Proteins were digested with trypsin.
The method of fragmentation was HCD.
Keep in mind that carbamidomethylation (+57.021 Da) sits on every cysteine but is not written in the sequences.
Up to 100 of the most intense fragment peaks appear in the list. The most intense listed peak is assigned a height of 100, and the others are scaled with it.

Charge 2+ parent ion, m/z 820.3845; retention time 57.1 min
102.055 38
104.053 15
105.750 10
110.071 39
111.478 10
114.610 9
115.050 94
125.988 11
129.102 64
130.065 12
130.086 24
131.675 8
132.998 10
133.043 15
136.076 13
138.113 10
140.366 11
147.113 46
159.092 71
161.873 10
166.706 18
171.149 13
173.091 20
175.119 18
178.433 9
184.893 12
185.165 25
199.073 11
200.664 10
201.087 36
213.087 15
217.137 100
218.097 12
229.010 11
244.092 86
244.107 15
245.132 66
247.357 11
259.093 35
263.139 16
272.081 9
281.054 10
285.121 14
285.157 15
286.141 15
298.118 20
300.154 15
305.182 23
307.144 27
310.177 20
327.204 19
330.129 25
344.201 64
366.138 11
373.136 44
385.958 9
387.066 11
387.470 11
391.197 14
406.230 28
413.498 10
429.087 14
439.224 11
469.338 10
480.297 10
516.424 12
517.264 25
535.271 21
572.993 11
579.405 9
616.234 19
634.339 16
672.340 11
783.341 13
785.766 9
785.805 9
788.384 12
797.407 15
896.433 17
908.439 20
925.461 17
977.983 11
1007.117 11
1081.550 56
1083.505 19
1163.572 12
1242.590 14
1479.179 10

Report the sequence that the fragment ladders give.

Neutral precursor mass: 1638.754 Da, from m/z 820.3845 at charge 2+.

The y series is read from the C-terminus and starts from water plus a proton (19.018):
y1 147.113: +128.095 = K
y3 305.182: +158.069 = a gap that could be A + S, or G + T
y4 406.230: +101.048 = T
y5 535.271: +129.041 = E
y6 634.339: +99.068 = V
y7 797.407: +163.068 = Y
y8 925.461: +128.054 = Q
y(n) 1081.550: +156.089 = a gap that could be R, or G + V
Gap between the last y ion and the whole peptide (MH+): 558.21 = a stretch that the mass alone does not identify

From a start of one proton (1.007), the b ions read from the N-terminal end:
b(n) 115.050: +114.043 = a mass that would fit N, or G + G
b(n) 244.092: +129.042 = E
b(n) 373.136: +129.044 = E
b(n) 616.234: +243.098 = a gap that could be D + Q, or E + N, or G + W

From b 373.136, y 1081.550 and the neutral mass: 186.08 = W
From b 616.234, y 1081.550 and the neutral mass: 57.02 = G
From b 616.234, y 925.461 and the neutral mass: 99.07 = V

These steps get as far as (114.043 Da)EEWGVQYVET(158.069 Da)K, leaving the gaps open.

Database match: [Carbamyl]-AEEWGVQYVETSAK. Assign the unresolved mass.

[Carbamyl]-A weighs 114.043, for the gap of 114.043.
SA weighs 158.069, for the gap of 158.069.
Total: 1638.753 Da calculated, 1638.754 Da from the precursor.

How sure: 0.99
Assignments:
147.113  y1 +K
305.182  y3 +SA
406.230  y4 +T
535.271  y5 +E
634.339  y6 +V
797.407  y7 +Y
925.461  y8 +Q
1081.550  y10 +GV
115.050  b1 +[Carbamyl]-A
244.092  b2 +E
373.136  b3 +E
616.234  b5 +WG
129.102  y1-H2O
130.086  y1-NH3
517.264  y5-H2O
908.439  y8-NH3
285.157  internal-GVQ
391.197  internal-VQY
102.055  imm(E)
136.076  imm(Y)
159.092  imm(W)